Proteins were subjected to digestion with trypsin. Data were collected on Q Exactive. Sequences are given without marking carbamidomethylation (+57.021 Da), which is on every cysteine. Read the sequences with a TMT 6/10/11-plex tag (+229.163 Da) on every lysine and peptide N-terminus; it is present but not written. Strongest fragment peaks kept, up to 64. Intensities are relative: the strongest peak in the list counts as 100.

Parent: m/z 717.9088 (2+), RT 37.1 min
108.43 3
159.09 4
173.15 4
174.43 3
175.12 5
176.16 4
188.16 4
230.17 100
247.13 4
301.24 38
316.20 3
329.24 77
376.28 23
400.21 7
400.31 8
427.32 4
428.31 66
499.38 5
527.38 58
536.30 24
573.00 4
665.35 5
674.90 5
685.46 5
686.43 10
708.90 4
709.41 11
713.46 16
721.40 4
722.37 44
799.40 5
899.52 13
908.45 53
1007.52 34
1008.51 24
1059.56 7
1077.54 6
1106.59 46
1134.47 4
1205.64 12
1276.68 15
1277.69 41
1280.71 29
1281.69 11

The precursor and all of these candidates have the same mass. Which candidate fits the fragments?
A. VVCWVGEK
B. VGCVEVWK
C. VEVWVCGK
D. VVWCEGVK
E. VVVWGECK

Choose E, VVVWGECK. Matching b and y ions: 6 for A, 4 for B, 4 for C, 6 for D and 13 for E.

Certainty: very high
Peak identities: 376.28 (y1), 536.30 (y2), 665.35 (y3), 722.37 (y4), 908.45 (y5), 1007.52 (y6), 1106.59 (y7), 329.24 (b1), 428.31 (b2), 527.38 (b3), 713.46 (b4), 899.52 (b6), 1059.56 (b7), 301.24 (a1), 400.31 (a2), 499.38 (a3), 685.46 (a4), 708.90 (precursor-H2O++), 709.41 (precursor-NH3++), 159.09 (immonium W), 230.17 (intact tag)